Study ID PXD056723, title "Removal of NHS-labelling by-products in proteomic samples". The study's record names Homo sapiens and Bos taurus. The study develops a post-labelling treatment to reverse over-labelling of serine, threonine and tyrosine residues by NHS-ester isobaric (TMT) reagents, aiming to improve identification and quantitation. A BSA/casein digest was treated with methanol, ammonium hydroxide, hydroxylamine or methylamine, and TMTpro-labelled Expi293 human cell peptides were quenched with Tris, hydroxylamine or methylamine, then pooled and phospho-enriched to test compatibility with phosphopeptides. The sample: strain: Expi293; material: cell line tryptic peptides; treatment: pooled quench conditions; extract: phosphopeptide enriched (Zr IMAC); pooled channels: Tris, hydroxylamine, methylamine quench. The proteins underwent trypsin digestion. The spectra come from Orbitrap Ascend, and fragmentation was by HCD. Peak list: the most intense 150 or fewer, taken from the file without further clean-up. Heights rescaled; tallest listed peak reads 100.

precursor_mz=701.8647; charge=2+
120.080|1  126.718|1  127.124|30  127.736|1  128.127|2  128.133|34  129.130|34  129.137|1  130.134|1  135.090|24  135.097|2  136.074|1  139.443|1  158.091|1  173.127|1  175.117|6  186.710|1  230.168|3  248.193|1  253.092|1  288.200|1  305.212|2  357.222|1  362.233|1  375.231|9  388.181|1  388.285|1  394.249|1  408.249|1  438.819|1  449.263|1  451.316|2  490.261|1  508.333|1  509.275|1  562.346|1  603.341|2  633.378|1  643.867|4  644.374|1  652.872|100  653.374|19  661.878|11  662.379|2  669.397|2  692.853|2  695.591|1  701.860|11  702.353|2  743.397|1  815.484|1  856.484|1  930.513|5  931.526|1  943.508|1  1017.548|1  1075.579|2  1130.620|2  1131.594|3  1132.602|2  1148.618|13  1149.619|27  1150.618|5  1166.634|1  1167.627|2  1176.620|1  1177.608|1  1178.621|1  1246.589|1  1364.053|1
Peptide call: (tmtpro)-GSLAS(ph)LDSLR (99%)
Mods: a TMTpro tag on the N-terminus and phosphorylation on S5 | Elemental formula: C50[13C]7H101N14[15N]2O22P | Theoretical neutral mass: 1401.7190 Da | Matched intensity: 68% | Bond coverage: 9 of 9 | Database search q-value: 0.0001 | Residues the ladder does not order: none
Fragment assignments: 652.872 -> precursor-H3PO4++ | 128.133 -> reporter ion | 129.130 -> reporter ion | 127.124 -> reporter ion | 653.374 -> precursor-H3PO4++ iso1 | 701.860 -> precursor++ | 375.231 -> y(3)+ | 175.117 -> y(1)+ | 930.513 -> b(7)-H3PO4+ | 128.127 -> reporter ion | 603.341 -> y(5)+ | 692.853 -> precursor-H2O++ | 305.212 -> tag ion | 1130.620 -> b(9)-H3PO4+ | 129.137 -> reporter ion | 362.233 -> b(1)+ | 743.397 -> y(7)-H3PO4+ | 449.263 -> b(2)+ | 130.134 -> reporter ion | 562.346 -> b(3)+ | 158.091 -> y(1)-NH3+ | 943.508 -> y(9)-H3PO4+ | 633.378 -> b(4)+ | 288.200 -> y(2)+ | 1017.548 -> b(8)-H3PO4+ | 815.484 -> b(6)-H3PO4+ | 490.261 -> y(4)+ | 856.484 -> y(8)-H3PO4+ | 357.222 -> y(3)-H2O+